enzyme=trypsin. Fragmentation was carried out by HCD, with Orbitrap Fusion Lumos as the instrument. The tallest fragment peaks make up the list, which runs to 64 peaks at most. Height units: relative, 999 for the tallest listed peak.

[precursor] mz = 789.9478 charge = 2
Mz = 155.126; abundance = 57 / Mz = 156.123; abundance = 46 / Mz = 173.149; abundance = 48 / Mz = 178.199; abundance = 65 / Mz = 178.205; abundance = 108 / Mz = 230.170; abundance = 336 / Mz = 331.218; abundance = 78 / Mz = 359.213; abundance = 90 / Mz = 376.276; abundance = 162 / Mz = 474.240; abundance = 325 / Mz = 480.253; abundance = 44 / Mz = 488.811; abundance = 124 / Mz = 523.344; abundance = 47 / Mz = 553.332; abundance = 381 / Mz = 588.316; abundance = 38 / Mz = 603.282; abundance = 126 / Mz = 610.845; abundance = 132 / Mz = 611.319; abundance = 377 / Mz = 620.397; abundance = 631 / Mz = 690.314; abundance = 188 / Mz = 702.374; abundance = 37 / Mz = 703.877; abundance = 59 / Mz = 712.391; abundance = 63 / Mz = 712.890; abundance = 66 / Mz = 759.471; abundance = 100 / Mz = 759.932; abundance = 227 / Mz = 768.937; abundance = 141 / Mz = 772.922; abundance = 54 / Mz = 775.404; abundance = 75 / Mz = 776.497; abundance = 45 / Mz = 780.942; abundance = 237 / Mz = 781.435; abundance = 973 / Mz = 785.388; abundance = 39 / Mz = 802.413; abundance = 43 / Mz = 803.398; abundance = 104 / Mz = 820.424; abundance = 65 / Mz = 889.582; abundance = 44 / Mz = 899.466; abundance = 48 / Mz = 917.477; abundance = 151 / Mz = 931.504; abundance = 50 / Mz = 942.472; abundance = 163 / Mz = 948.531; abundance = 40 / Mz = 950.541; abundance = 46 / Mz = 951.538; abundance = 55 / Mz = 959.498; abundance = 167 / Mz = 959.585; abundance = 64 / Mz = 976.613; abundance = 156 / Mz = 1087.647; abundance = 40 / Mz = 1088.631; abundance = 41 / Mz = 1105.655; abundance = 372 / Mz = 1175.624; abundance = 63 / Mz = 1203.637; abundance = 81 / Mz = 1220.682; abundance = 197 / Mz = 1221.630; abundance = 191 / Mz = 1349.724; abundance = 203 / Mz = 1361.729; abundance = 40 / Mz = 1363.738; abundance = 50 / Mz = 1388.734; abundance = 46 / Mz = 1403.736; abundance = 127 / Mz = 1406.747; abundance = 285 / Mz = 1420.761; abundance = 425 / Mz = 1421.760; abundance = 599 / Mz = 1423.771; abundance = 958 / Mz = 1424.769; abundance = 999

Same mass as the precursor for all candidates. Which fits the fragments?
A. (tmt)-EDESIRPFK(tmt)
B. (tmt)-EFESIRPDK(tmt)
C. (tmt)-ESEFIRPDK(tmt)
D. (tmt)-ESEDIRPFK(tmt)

A fits best.

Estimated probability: 99%
Ion assignments:
- 376.276: y1+
- 523.344: y2+
- 620.397: y3+
- 776.497: y4+
- 889.582: y5+
- 976.613: y6+
- 488.811: y6++
- 1105.655: y7+
- 553.332: y7++
- 1220.682: y8+
- 610.845: y8++
- 359.213: b1+
- 474.240: b2+
- 603.282: b3+
- 690.314: b4+
- 803.398: b5+
- 959.498: b6+
- 480.253: b6++
- 759.471: y4-NH3+
- 959.585: y6-NH3+
- 1087.647: y7-H2O+
- 1088.631: y7-NH3+
- 785.388: b5-H2O+
- 942.472: b6-NH3+
- 331.218: a1+
- 775.404: a5+
- 931.504: a6+
- 780.942: p-H2O++
- 781.435: p-NH3++
- 230.170: intact tag